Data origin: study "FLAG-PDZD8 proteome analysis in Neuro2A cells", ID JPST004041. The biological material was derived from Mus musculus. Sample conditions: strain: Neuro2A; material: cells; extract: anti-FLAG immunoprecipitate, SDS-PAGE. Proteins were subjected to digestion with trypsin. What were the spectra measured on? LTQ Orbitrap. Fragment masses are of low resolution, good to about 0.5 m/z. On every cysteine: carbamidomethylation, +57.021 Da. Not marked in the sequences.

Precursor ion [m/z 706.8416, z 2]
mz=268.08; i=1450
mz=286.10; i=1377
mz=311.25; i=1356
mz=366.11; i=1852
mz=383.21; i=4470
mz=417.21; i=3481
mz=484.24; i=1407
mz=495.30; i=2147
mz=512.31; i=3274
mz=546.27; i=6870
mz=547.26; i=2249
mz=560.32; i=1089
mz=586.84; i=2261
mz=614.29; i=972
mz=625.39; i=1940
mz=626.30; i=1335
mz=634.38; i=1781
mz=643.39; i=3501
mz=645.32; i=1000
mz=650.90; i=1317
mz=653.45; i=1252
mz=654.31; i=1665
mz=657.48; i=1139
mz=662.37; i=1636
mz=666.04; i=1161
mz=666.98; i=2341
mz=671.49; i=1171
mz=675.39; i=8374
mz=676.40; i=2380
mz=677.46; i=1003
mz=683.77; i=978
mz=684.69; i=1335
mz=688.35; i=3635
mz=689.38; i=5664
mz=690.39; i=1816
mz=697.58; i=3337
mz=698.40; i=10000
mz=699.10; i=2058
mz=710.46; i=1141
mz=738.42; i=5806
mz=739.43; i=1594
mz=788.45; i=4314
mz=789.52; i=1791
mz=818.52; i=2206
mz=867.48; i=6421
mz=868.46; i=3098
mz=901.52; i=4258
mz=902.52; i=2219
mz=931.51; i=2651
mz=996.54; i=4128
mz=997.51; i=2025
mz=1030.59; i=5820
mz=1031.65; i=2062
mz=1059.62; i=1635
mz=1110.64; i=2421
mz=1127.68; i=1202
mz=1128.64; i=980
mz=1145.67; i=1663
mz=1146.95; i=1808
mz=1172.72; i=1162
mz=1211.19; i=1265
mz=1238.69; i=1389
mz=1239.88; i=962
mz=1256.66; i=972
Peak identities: y3 = 417.21, y4 = 546.27, y5 = 675.39, y6 = 788.45, y7 = 901.52, y8 = 1030.59, y9 = 1145.67, b2 = 268.08, b3 = 383.21, b4 = 512.31, b5 = 625.39, b6 = 738.42, b7 = 867.48, b8 = 996.54, b9 = 1110.64, b10 = 1238.69, b3-NH3 = 366.11, b4-NH3 = 495.30, a4 = 484.24, a6 = 710.46, p-H2O 2+ = 697.58, y4 M+1 = 547.26, y5 M+1 = 676.40, b6 M+1 = 739.43, y6 M+1 = 789.52, b7 M+1 = 868.46, y7 M+1 = 902.52, b8 M+1 = 997.51, y8 M+1 = 1031.65, b10 M+1 = 1239.88
Possible peptides:
1. [Gln->pyro-Glu]-QRDELIEENQR - 0.99
Mods: cyclisation to pyroglutamate on the N-terminus
Formula: C57H93N19O23
Calculated monoisotopic mass: 1411.6692 Da
Error: -0.4 ppm
Intensity explained: 59%
Backbone bonds with an ion: 9 of 10
Protein's organism: Mus musculus
Precursor neutral mass: 1411.669 Da
Order not fixed by the main ion series: Q1-R2